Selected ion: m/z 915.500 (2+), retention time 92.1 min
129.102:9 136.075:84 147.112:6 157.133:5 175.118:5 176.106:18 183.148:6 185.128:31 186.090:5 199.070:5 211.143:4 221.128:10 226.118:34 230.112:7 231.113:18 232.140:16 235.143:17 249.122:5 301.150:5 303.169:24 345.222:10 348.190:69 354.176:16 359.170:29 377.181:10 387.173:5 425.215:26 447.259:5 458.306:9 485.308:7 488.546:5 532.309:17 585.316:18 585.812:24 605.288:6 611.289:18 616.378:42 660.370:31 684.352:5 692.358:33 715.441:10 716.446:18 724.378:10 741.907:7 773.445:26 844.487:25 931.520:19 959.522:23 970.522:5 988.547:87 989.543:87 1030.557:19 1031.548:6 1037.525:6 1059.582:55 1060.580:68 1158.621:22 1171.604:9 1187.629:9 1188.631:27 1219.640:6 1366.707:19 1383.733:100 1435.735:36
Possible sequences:
* IAYVPQQAWIQNATVK (99%)
Modified residues: none
Calculated mass: 1828.9836 Da
Explained intensity: 39%
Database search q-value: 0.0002
Source protein: ABC-type glutathione-S-conjugate transporter (MEDL_3617, A0A8S3PYI9)
Peak identities: {"y12": 1383.733, "imm. Y": 136.075, "b3": 348.190, "b2": 185.128, "y6": 660.370, "y7": 773.445, "internal PQQA": 425.215, "y8": 959.522, "y10": 1158.621, "y9": 1030.557, "y12-NH3": 1366.707, "internal PQQAW": 611.289, "y5": 532.309, "internal PQQ": 354.176, "internal PQQAWI": 724.378, "y1-H2O": 129.102, "y13^2+": 741.907, "y1": 147.112, "a2": 157.133, "b4": 447.259}

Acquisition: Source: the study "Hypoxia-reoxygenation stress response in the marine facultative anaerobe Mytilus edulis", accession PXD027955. Taxonomy: Mytilus edulis. Recorded for this sample: material: digestive gland mitochondria; extract: phosphoprotein enrichment; treatment: normoxic control. enzyme=trypsin. MS instrument: Q Exactive.